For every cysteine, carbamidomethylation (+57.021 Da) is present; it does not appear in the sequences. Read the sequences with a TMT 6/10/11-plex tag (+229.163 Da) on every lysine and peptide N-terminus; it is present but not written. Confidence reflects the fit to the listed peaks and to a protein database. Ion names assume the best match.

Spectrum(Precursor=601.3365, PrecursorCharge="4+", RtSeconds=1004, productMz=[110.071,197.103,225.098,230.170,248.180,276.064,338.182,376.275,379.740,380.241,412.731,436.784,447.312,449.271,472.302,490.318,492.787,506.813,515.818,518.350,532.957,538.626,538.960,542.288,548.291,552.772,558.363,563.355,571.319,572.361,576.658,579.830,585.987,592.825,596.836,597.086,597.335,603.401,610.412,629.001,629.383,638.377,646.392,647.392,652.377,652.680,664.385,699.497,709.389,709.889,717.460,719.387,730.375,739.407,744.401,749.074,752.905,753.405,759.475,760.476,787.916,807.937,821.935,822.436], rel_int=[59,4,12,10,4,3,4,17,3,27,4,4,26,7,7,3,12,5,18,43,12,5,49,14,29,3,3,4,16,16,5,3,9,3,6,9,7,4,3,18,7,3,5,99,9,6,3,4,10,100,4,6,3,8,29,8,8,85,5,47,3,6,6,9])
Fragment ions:
y1 +K: 376.275
y2 +A: 447.312
y3 +A: 518.350
y4 +E: 647.392
y5 +I: 760.476
y6^2 +H: 449.271
y7^2 +S: 492.787
y11^2: 730.375
y13^2 +IA: 822.436
b3 +KGD: 759.475
b3^2: 380.241
b4^2 +I: 436.784
b5^2 +A: 472.302
b6^2 +S: 515.818
b7^2 +I: 572.361
b8^2 +C: 652.377
b9^2 +D: 709.889
b10^2 +S: 753.405
b11^2 +H: 821.935
b11^3: 548.291
b12^3 +I: 585.987
b13^3 +E: 629.001
b14^3 +A: 652.680
y4-18: 629.383
b6-18^2: 506.813
b7-18^2: 563.355
b10-18^2: 744.401
parent-18^4: 596.836
parent-17^4: 597.086
int. SH-28: 197.103
int. SH: 225.098
int. CD: 276.064
int. SHI: 338.182
imm. H: 110.071
whole tag: 230.170
parent-17^4+i: 597.335
Best hit: KGDIASICDSHIEAAK
Estimated confidence: very high
Modifications: only the fixed ones
Monoisotopic mass: 2401.3244 Da
Precursor mass error: -3.1 ppm
Explained intensity: 79%
Bond coverage: 13 of 15
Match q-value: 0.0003
Protein's organism: Chaetomium thermophilum

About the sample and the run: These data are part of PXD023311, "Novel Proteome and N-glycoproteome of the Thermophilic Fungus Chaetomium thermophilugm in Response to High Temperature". Material from Thermochaetoides thermophila was analysed. Conditions of this sample: strain: CGMCC 3.17990; material: mycelium; medium: CCM medium; time: 3 days growth; temperature: 30, 50 and 55 °C mixed in one TMT set; fraction: 1. Enzymatic digestion was performed using trypsin. Tandem mass spectra were obtained on Q Exactive Plus by means of HCD fragmentation.